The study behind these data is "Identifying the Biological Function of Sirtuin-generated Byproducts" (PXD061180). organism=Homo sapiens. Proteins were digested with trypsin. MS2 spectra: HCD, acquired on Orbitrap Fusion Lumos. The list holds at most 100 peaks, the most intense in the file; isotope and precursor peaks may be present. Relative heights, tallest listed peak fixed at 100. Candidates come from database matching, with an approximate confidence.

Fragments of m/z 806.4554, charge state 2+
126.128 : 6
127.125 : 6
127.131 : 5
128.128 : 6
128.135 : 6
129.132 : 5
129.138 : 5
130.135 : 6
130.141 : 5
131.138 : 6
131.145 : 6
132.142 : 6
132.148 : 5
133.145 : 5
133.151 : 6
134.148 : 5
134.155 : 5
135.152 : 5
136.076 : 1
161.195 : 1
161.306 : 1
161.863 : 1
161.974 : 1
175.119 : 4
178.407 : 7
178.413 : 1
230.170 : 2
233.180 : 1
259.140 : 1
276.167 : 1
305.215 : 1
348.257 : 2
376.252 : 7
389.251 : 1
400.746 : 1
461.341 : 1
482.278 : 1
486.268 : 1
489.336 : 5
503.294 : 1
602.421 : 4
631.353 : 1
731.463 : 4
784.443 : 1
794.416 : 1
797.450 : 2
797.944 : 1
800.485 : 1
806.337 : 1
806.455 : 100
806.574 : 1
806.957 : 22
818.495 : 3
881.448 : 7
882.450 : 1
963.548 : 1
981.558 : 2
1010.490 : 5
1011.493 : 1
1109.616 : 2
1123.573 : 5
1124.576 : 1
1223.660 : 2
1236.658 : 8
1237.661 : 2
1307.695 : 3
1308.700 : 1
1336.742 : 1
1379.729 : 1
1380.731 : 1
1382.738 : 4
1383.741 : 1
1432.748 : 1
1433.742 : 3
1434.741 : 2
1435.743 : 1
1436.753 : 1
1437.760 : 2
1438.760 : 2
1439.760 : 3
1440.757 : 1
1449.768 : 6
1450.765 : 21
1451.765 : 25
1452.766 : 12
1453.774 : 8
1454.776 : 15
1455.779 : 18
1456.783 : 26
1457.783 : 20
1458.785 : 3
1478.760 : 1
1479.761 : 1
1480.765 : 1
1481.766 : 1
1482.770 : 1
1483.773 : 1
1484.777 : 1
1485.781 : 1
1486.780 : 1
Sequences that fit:
- (+304.21)-ALIESYQNLTR: near certain
Chemical formula: C65[13C]7H119N17[15N]2O22
Theoretical neutral mass: 1610.8953 Da
Precursor mass error: +0.6 ppm
Share of listed intensity explained: 59%
Protein: Abl interactor 1 (ABI1, Q8IZP0)
Position in protein: 18-28
Precursor neutral mass: 1610.896 Da
Order not fixed by the main ion series: none
Assigned peaks: 126.128 reporter, 127.125 reporter, 127.131 reporter, 128.128 reporter, 128.135 reporter, 129.132 reporter, 129.138 reporter, 130.135 reporter, 130.141 reporter, 131.138 reporter, 131.145 reporter, 132.142 reporter, 132.148 reporter, 133.145 reporter, 133.151 reporter, 134.148 reporter, 134.155 reporter, 135.152 reporter, 136.076 imm Y, 175.119 y1, 259.140 y2-NH3, 276.167 y2, 305.215 tag ion, 348.257 a1, 376.252 b1, 389.251 y3, 461.341 a2, 486.268 y4-NH3, 489.336 b2, 503.294 y4, 602.421 b3, 631.353 y5, 731.463 b4, 794.416 y6, 797.450 precursor-H2O++, 800.485 b5-H2O, 806.455 precursor++, 806.957 precursor++ isotope, 818.495 b5, 881.448 y7, 882.450 y7 isotope, 963.548 b6-H2O, 981.558 b6, 1010.490 y8, 1011.493 y8 isotope, 1109.616 b7, 1123.573 y9, 1124.576 y9 isotope, 1223.660 b8, 1236.658 y10, 1237.661 y10 isotope, 1336.742 b9